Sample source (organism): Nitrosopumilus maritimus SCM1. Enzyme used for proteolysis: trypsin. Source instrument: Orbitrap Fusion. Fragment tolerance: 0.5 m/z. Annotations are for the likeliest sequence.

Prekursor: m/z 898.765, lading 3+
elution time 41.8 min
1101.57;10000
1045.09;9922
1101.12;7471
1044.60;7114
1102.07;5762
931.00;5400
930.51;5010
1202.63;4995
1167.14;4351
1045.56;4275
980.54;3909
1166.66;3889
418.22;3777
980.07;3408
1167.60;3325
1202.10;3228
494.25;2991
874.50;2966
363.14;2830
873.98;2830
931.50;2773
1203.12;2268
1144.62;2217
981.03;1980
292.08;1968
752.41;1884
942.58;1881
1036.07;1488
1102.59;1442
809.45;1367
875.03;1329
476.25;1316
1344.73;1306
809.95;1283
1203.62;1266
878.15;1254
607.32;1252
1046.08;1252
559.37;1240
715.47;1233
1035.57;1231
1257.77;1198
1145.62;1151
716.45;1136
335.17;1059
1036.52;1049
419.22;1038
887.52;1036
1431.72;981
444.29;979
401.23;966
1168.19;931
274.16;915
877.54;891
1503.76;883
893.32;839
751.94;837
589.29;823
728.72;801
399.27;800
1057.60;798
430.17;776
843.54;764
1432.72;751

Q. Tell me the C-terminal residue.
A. That is lysine (K).

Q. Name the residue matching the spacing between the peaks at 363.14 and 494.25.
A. The gap amounts to 131.11; the matching residue is methionine (M) at residue mass 131.04.

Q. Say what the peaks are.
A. 274.16 [b(3)-H2O+]; 292.08 [b(3)+]; 335.17 [a(4)+]; 363.14 [b(4)+]; 418.22 [b(8)++]; 444.29 [y(4)-H2O+]; 476.25 [b(5)-H2O+]; 494.25 [b(5)+]; 559.37 [y(5)+]; 589.29 [b(6)-H2O+]; 607.32 [b(6)+]; 715.47 [y(6)+]; 751.94 [y(14)++]; 809.45 [y(15)++]; 843.54 [y(7)+]; 873.98 [y(16)++]; 930.51 [y(17)++]; 942.58 [y(8)+]; 980.07 [y(18)++]; 1035.57 [y(19)-H2O++]; 1044.60 [y(19)++]; 1057.60 [y(9)+]; 1101.12 [y(20)++]; 1144.62 [y(10)+]; 1145.62 [y(10)+ iso1]; 1166.66 [y(21)++]; 1202.10 [y(22)++]; 1257.77 [y(11)+]; 1344.73 [y(12)+]; 1431.72 [y(13)+]; 1432.72 [y(13)+ iso1]

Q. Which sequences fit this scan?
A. GSM(+15.99)AMIEVLEDASSLSDVQRPSNNK
Probability: 99%

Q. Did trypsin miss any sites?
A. None.